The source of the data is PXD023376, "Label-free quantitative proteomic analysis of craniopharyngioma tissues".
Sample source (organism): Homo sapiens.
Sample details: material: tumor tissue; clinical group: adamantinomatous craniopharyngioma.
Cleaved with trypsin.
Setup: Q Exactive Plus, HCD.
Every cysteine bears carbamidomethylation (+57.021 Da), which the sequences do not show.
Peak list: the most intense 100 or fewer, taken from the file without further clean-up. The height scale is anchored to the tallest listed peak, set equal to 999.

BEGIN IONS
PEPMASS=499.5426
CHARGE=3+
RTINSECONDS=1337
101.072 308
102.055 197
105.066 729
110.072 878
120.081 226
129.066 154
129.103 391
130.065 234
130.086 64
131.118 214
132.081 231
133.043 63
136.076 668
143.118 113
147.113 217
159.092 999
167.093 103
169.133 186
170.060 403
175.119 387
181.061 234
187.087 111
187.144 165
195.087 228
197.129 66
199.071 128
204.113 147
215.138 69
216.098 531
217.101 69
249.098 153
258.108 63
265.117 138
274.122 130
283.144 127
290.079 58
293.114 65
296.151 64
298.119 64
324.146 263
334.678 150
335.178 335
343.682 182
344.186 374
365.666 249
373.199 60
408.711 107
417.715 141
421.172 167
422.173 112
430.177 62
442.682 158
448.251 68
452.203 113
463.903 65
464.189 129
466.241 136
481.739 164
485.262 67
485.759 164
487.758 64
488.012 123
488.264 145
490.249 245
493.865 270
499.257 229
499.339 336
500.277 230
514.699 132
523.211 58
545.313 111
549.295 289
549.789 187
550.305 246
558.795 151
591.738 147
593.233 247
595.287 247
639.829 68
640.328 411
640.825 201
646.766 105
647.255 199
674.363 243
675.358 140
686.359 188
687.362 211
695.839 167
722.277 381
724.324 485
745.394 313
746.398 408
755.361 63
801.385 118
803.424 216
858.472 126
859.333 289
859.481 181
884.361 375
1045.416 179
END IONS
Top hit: WQHWHEECER
Confidence in the match: very high
Modifications: only the fixed ones
Chemical formula: C65H85N21O19S
Precursor error: +0.6 ppm
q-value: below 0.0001
Taxon: Homo sapiens
Precursor neutral mass: 1495.606 Da
Residues whose order the peaks leave open: W1-Q2, C8-E9
Peak identities:
101.072  imm. Q
102.055  imm. E
110.072  imm. H
133.043  imm. C(cam)
159.092  imm. W
175.119  y1
298.119  b2-NH3
421.172  y6-H2O^2
430.177  y6^2
452.203  b3
464.189  y3
493.865  p-NH3^3
514.699  y7-NH3^2
523.211  y7^2
591.738  y8^2
593.233  y4
646.766  y9-H2O^2
647.255  y9-NH3^2
722.277  y5
859.333  y6
1045.416  y7